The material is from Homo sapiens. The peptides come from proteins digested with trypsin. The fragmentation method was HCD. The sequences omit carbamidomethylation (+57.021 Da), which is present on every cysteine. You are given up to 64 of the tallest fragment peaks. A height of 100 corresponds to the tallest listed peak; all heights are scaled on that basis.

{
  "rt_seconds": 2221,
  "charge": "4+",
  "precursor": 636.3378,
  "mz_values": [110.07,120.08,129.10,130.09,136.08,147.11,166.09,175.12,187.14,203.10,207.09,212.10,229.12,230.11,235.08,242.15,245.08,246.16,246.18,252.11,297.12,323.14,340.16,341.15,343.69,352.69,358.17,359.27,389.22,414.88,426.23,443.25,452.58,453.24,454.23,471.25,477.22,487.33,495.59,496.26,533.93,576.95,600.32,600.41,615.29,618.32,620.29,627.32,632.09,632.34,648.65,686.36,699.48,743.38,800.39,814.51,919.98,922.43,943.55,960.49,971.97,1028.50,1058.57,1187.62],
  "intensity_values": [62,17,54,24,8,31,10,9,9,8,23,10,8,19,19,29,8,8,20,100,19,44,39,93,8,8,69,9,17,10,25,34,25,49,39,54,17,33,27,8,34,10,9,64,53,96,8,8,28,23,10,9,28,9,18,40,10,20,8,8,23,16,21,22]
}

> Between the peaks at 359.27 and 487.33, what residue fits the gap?
The match is glutamine (Q): gap 128.06, residue mass 128.06.

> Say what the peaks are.
ion	m/z
y_1	147.11
y_2	246.18
y_3	359.27
y_4	487.33
y_5	600.41
y_6	699.48
y_7	814.51
y_8	943.55
y_9	1058.57
y_10	1187.62
y_16^2	919.98
b_2	252.11
b_4	477.22
b_6^2	352.69
b_11^3	414.88
b_12^3	452.58
b_13^3	495.59
b_14^2	800.39
b_14^3	533.93
b_15^3	576.95
b_16^2	922.43
b_16^3	615.29
b_17^2	971.97
b_18^2	1028.50
y_1-H2O	129.10
y_1-NH3	130.09
b_2-NH3	235.08
b_6-H2O^2	343.69
precursor-NH3^4	632.09
NP internal	212.10
IQ internal	242.15
ED internal	245.08
NPQ internal	340.16
H immonium	110.07
precursor-NH3^4 isotope	632.34

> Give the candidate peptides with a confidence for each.
HNPQKVGKDHTLEDEDVIQIVK, 99%

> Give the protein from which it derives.
Developmentally-regulated GTP-binding protein 1 (DRG1, Q9Y295), residues 345 to 366.

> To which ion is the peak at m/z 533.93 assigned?
What appears at m/z 533.93 is b_14^3, namely the first 14 residues (HNPQKVGKDHTLED), charge 3+.

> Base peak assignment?
m/z 252.11 is labelled b_2, which refers to the first 2 residues (HN), charge 1+.

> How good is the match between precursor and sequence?
The m/z should be 636.3370 in theory, so the error is +1.3 ppm.